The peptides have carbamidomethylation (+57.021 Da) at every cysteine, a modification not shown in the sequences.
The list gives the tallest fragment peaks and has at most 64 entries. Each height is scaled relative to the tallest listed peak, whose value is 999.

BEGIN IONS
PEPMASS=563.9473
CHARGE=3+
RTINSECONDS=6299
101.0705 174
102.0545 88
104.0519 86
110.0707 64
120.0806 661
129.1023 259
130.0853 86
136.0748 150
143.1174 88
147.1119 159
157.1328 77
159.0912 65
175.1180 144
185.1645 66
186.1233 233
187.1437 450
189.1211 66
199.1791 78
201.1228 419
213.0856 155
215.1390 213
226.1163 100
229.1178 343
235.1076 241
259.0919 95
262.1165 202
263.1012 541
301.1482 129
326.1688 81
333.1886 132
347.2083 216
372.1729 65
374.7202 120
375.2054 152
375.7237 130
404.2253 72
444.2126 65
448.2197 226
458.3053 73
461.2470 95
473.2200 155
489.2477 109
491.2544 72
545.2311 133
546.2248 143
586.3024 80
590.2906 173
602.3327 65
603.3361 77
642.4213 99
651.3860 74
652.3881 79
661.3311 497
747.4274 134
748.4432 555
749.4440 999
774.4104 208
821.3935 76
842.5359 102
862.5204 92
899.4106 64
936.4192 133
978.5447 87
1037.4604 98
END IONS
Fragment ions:
147.1119 y1 +K
333.1886 y2 +W
461.2470 y3 +Q
590.2906 y4 +E
661.3311 y5 +A
774.4104 y6 +L
215.1390 b2 +TI
473.2200 b4 +EE
586.3024 b5 +L
129.1023 y1-H2O
130.0853 y1-NH3
326.1688 b3-H2O
187.1437 a2
372.1729 internal IEE
101.0705 immonium Q
102.0545 immonium E
159.0912 immonium W
Best candidate: TIEELSDQLAEQWK
Estimated probability: 99%
Alternative assignments: n/a
Modified residues: none
Elemental formula: C74H116N18O27
Error: -3.3 ppm
Bond coverage: 9 of 13
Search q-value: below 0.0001
Observed mass: 1688.820 Da
Residues whose order the peaks leave open: T1-I2, S6-Q8

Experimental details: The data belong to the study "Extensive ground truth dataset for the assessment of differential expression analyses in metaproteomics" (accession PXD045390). Protein cleavage by trypsin. The instrument in this experiment was Orbitrap Exploris 480; ions were fragmented by HCD.